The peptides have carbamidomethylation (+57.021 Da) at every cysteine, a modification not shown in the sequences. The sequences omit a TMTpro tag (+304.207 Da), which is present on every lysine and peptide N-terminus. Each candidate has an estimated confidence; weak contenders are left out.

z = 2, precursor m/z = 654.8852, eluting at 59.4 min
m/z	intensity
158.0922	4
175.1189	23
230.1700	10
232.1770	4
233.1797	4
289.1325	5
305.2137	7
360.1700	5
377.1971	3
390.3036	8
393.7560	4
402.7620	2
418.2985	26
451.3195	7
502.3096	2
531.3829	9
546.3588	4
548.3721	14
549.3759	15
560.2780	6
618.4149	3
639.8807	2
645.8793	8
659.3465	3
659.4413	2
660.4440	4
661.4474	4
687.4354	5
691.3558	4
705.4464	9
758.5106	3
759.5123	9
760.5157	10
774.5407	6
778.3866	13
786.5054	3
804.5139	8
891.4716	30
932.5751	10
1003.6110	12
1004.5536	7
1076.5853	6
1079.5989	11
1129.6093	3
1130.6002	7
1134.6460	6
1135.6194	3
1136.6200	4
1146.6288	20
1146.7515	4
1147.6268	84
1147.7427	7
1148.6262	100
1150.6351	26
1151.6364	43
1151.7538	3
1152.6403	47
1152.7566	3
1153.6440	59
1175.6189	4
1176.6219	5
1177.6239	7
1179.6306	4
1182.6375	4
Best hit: ILSSVQAMR (99%)
PTMs: only the fixed ones
Calculated mass: 1307.7556 Da
Share of listed intensity explained: 26%
Fragment matches: 891.4716 [y8] | 418.2985 [b1] | 175.1189 [y1] | 778.3866 [y7] | 1003.6110 [b7] | 932.5751 [b6] | 531.3829 [b2] | 705.4464 [b4] | 645.8793 [precursor-H2O(2+)] | 390.3036 [a1] | 804.5139 [b5] | 305.2137 [whole tag] | 1134.6460 [b8] | 289.1325 [y2-NH3] | 687.4354 [b4-H2O] | 360.1700 [y3-NH3] | 158.0922 [y1-NH3] | 691.3558 [y6] | 786.5054 [b5-H2O] | 377.1971 [y3] | 618.4149 [b3]

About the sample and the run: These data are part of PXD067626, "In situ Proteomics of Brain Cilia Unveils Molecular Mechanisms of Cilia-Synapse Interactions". Source organism: Mus musculus. The sample: extract: streptavidin-enriched biotinylated proteins; fraction: fraction 11. Digested with trypsin. Frag. method: HCD.